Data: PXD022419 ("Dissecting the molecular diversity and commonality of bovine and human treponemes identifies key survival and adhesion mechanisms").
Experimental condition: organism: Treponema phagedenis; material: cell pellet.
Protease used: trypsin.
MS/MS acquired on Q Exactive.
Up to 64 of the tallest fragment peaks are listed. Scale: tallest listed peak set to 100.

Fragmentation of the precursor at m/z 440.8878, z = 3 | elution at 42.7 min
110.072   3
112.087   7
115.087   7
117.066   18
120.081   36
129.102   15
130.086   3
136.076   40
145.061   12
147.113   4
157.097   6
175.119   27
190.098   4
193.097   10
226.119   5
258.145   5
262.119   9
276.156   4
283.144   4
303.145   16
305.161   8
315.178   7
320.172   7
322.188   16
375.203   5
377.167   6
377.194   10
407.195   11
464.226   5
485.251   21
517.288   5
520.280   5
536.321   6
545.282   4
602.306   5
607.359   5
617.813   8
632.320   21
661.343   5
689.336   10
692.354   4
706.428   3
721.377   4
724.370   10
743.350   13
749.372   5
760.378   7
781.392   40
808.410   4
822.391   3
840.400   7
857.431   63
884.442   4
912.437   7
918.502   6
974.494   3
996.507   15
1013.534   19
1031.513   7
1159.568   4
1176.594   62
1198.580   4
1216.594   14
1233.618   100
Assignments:
| m/z | ion |
|---|---|
| 112.087 | R-17 immonium |
| 117.066 | a2 |
| 120.081 | F immonium |
| 136.076 | Y immonium |
| 145.061 | b2 |
| 175.119 | y1 |
| 226.119 | int PQ |
| 305.161 | y2-17 |
| 320.172 | int YR |
| 322.188 | y2 |
| 377.194 | int GYR |
| 464.226 | b4 |
| 485.251 | y3 |
| 545.282 | int YRPQ |
| 632.320 | y4 |
| 661.343 | a6 |
| 689.336 | b6 |
| 743.350 | y5-17 |
| 760.378 | y5 |
| 840.400 | y6-17 |
| 857.431 | y6 |
| 996.507 | y7-17 |
| 1013.534 | y7 |
| 1159.568 | y8-17 |
| 1176.594 | y8 |
| 1216.594 | y9-17 |
| 1233.618 | y9 |
Potential peptides:
- SGYRPQFYFR (confidence 0.99)
Calculated mass: 1319.6411 Da
Intensity explained: 68%
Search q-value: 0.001
Specificity: one end was not made by the enzyme
Residues the ladder does not order: none